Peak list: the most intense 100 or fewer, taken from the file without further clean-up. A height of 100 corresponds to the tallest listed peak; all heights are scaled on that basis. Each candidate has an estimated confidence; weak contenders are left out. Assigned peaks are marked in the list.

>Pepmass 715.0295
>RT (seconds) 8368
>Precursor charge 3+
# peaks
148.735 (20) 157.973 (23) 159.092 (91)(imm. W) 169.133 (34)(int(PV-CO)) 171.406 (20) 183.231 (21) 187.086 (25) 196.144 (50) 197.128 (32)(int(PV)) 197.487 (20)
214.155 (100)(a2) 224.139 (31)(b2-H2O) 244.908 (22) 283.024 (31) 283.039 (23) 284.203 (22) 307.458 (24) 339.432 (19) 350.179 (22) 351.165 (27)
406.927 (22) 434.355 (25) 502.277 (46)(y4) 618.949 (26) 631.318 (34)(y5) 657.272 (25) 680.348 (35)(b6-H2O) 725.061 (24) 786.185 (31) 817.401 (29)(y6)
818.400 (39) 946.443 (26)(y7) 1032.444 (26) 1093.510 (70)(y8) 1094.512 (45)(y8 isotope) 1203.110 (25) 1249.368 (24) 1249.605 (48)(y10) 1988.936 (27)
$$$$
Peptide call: QIVWNGPVGVFEWEHFAK (prob. 0.90)
Modified residues: none | Chemical formula: C104H143N25O25 | Mass error: -0.9 ppm | Intensity explained: 48% | Protein match: Phosphoglycerate kinase (PGK2, A0A671UGW5) | Position in protein: 334-351 | Protein's organism: Sparus aurata

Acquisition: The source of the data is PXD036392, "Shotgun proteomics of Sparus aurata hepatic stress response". Species: Sparus aurata. For digestion, trypsin was used. Mass spectrometer: Q Exactive.